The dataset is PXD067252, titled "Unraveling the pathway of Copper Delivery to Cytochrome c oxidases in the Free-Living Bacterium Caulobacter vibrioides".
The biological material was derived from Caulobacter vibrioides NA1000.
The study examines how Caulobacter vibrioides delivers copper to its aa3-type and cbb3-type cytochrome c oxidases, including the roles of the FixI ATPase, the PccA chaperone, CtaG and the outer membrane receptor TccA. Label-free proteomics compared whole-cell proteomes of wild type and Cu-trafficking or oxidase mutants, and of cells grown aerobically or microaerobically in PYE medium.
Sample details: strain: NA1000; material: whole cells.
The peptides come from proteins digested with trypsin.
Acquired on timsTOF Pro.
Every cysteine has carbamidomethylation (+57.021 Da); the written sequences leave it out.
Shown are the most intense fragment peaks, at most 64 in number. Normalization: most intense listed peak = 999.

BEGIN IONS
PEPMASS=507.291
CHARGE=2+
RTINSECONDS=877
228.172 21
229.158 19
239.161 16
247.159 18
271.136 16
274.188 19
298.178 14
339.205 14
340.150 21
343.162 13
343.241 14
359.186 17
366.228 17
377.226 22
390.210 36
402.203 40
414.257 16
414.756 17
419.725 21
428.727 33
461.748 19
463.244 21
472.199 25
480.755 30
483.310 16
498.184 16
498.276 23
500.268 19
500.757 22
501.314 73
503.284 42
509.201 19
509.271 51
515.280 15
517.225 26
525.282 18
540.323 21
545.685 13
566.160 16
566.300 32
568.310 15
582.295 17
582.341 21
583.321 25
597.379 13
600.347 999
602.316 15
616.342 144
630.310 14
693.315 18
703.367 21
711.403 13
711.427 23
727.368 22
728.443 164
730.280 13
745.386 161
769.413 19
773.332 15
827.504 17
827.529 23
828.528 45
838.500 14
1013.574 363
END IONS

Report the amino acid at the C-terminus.
R, arginine.

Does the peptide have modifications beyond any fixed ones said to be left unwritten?
Modifications to report: none.

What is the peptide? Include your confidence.
GEVKPLSQR
Reliability: very high, 99%

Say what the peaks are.
228.172 (VK internal), 298.178 (PLS internal), 390.210 (y3+), 414.257 (y7++), 414.756 (y7++ 13C), 498.276 (precursor-H2O++), 503.284 (y4+), 582.341 (y5-H2O+), 583.321 (y5-NH3+), 600.347 (y5+), 711.403 (b7+), 728.443 (y6+), 827.504 (y7+), 1013.574 (precursor+)